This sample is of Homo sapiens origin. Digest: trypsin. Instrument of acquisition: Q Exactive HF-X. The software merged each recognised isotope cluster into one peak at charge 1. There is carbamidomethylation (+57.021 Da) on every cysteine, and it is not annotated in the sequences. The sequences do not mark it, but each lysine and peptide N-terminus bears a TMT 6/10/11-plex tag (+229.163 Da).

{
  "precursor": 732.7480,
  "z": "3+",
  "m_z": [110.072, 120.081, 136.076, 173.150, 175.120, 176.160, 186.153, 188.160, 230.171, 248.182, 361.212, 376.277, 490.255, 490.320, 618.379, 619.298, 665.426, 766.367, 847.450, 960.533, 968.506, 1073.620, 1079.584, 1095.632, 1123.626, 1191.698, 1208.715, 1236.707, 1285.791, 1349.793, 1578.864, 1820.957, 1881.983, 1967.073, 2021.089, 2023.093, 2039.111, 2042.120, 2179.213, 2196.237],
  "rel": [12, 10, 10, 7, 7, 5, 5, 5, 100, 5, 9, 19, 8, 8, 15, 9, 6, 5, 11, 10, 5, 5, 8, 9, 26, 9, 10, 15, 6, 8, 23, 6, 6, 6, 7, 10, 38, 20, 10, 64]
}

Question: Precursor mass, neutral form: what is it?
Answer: The expression (m/z − 1.00728) × 3 evaluates to 2195.222 Da.

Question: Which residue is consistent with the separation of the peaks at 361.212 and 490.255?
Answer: Here the gap is 129.043, a match for glutamate (E) with its residue mass of 129.043.

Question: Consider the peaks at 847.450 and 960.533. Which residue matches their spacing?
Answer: It works out to 113.083, which fits leucine or isoleucine (L/I) (residue mass 113.084).

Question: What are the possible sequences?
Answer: MEEFKILNDQNK
Conf.: 0.99
Alternatives: none

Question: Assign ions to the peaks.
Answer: whole tag 230.171, prec 2196.237, b5 1123.626, b9 1578.864, y1 376.277, y3 618.379, b6 1236.707, y5 847.450, y6 960.533, a6 1208.715, immonium F 120.081, b3 619.298, b1 361.212, a5 1095.632, b2 490.255, y2 490.320, b7 1349.793, b11 1820.957, y7 1073.620, b4 766.367

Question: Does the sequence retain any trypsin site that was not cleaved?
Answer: Missed after K5; count 1.